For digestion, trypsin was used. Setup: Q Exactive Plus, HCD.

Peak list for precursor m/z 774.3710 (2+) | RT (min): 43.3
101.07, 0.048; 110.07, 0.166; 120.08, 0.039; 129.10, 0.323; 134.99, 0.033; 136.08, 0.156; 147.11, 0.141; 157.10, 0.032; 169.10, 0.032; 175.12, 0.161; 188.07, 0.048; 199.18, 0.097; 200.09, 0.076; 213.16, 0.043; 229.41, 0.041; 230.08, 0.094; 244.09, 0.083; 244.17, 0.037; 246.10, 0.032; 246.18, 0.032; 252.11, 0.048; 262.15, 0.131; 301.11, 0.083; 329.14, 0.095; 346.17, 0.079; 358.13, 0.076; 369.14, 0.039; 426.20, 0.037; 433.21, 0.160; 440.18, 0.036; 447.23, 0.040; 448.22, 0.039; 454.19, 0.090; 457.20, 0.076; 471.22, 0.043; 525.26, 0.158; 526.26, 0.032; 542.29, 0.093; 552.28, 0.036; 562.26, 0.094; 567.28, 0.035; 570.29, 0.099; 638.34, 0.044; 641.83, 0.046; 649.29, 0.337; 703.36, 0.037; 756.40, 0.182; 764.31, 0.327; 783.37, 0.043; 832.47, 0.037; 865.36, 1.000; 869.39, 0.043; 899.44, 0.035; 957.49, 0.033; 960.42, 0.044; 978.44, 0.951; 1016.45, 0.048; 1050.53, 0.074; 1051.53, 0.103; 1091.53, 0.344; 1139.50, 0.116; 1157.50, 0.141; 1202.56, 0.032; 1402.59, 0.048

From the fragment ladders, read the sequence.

With a charge of 2+, the precursor at m/z 774.3710 amounts to 1546.727 Da as a neutral molecule.

y ladder from the C-terminus, baseline water + proton = 19.018:
y1 175.12: +156.10 = R
y2 262.15: +87.03 = S
y4 433.21: +171.06 = possibly G + N
y5 562.26: +129.05 = E
y6 649.29: +87.03 = S
y7 764.31: +115.02 = D
y8 865.36: +101.05 = T
y9 978.44: +113.08 = L/I
y10 1091.53: +113.09 = L/I
The last y ion falls 456.20 short of MH+, which corresponds to a gap, left open

Reading from the N-terminal end, the b series starts at a proton (1.007):
b ion 157.10: +156.09 = possibly R, or G + V
b ion 329.14: +172.04 = possibly D + G
b ion 457.20: +128.06 = Q
b ion 570.29: +113.09 = L/I
b ion 899.44: +329.15 = a gap, left open

Together the steps give {156.09}{172.04}QLLTDSE{171.06}SR, with each open stretch written as its mass. Read L as L or I.

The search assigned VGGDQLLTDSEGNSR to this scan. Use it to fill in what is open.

VG accounts for the 156.09 gap (calc. 156.090).
GD accounts for the 172.04 gap (calc. 172.048).
GN accounts for the 171.06 gap (calc. 171.064).
Total: 1546.722 Da calculated, 1546.727 Da from the precursor.

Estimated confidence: 0.99
Explained peaks: y8 865.36; y9 978.44; y10 1091.53; y6 649.29; y7 764.31; a2 129.10; y1 175.12; y4 433.21; y2 262.15; b6 570.29; b4 329.14; y5 562.26; int. GGD 230.08; a6 542.29; int. DQ 244.09; int. GDQ 301.11; int. GGDQ 358.13; b5 457.20; imm Q 101.07; b6-H2O 552.28; b5-NH3 440.18; b9 899.44; b2 157.10; y11-NH3 1202.56